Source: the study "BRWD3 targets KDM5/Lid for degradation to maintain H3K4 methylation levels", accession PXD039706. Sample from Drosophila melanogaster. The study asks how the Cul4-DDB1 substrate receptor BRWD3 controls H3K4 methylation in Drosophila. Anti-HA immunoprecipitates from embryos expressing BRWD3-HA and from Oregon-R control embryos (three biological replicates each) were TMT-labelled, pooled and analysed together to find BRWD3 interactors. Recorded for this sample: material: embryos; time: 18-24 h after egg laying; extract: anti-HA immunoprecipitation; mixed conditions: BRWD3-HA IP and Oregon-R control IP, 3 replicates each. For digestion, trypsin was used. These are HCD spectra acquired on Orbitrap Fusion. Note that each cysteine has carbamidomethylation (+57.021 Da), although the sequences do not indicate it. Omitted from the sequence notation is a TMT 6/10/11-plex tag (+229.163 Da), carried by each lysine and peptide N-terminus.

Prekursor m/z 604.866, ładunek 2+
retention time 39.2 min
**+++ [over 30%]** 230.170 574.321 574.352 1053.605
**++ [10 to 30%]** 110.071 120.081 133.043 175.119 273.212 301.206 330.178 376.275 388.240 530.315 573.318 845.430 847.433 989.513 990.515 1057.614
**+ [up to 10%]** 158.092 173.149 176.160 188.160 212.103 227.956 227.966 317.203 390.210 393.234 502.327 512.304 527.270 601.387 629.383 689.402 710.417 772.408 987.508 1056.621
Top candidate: SALASSSK - 90%
PTMs: only the fixed ones; Chemical formula: C46[13C]8H95N11[15N]2O17; Calculated monoisotopic mass: 1207.7178 Da; Share of listed intensity explained: 23%; Bond coverage: 3 of 7; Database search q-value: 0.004; From protein: Nucleosomal histone kinase 1 (ball, Q7KRY6); Position in protein: 553-560; Neutral mass: 1207.717 Da
Annotated peaks:
mz,ion
230.170,tag ion
376.275,y1
388.240,b2
317.203,b1